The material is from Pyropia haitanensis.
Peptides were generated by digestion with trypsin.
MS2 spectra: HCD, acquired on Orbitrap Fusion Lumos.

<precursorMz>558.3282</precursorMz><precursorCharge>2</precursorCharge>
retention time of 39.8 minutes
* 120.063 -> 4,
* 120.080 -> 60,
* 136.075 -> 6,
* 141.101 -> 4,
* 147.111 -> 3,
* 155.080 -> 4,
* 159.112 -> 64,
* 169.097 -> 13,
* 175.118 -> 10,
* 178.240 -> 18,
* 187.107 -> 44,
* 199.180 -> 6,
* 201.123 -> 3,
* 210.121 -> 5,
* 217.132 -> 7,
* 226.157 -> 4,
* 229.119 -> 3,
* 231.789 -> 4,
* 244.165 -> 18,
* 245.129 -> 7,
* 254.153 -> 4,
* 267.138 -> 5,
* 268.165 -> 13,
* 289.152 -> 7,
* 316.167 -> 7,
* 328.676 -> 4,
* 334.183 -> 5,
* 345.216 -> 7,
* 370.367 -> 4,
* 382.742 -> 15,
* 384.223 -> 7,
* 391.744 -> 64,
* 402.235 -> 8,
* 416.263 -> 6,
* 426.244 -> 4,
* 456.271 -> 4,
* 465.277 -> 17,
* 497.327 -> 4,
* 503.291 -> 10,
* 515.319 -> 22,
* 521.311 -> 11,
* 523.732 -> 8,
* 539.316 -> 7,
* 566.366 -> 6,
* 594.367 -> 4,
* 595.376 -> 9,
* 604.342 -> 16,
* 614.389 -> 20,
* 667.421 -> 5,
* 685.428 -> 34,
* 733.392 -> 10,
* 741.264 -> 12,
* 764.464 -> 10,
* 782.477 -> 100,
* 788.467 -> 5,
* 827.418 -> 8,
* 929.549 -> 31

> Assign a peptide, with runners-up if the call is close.
SVFPAVIGTPK (prob. 99%)

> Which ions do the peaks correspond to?
y1 +K 147.11
y2 +P 244.17
y3 +T 345.22
y4 +G 402.24
y5 +I 515.32
y6 +V 614.39
y7 +A 685.43
y8 +P 782.48
y8++ 391.74
y9 +F 929.55
y9++ 465.28
b2 +SV 187.11
y2-H2O 226.16
y4-H2O 384.22
y7-H2O 667.42
y8-H2O 764.46
y8-H2O++ 382.74
y9-H2O++ 456.27
b2-H2O 169.10
b3-H2O 316.17
a2 159.11
internal-FP-CO 217.13
internal-FP 245.13
internal-PAV 268.17
internal-PAVIGT 539.32
immonium F 120.08

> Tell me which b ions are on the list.
b2.

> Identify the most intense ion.
mz=782.477; ion=y8; description=the last 8 residues (PAVIGTPK), charge 1+

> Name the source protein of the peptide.
Uncharacterized protein (I4F81_003583, A0ACC3BU08, Pyropia yezoensis), residues 300 to 310 (shared; other genes: 5).

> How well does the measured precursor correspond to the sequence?
A theoretical m/z of 558.3266 puts the error at +2.9 ppm.